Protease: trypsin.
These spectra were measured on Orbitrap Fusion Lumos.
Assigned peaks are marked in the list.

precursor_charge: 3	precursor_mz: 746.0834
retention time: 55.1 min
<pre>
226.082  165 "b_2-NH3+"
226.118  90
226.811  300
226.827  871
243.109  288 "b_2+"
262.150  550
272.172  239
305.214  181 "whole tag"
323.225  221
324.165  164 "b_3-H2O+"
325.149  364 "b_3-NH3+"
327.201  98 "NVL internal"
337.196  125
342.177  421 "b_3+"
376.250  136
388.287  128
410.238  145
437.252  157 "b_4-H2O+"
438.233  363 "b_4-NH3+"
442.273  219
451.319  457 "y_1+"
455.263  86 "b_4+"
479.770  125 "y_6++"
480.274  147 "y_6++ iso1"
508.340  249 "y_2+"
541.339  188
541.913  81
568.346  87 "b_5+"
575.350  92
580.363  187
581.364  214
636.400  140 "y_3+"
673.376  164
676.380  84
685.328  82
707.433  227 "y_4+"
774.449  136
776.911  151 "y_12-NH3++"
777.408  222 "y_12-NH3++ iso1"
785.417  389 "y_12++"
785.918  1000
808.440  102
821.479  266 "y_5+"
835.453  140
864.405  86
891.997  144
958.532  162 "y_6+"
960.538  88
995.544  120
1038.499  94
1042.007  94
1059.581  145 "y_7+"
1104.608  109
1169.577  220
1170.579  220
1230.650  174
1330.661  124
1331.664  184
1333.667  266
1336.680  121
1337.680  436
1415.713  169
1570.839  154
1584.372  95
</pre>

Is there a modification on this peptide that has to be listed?
Yes, it bears a TMTpro tag on K18.

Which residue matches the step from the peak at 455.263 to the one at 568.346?
A difference of 113.083 is observed; it matches leucine or isoleucine (L/I), residue mass 113.084.

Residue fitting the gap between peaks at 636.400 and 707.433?
Gap of 71.033 observed, consistent with residue mass 71.037 for alanine (A).

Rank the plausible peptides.
QNVLLVPQEGVTHNAQGK[+304.2071]
Conf.: very strong, 99%

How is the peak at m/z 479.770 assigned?
The ion at m/z 479.770 is y_6++, corresponding to the last 6 residues (HNAQGK), charge 2+.

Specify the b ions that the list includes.
b2, b3, b4 and b5.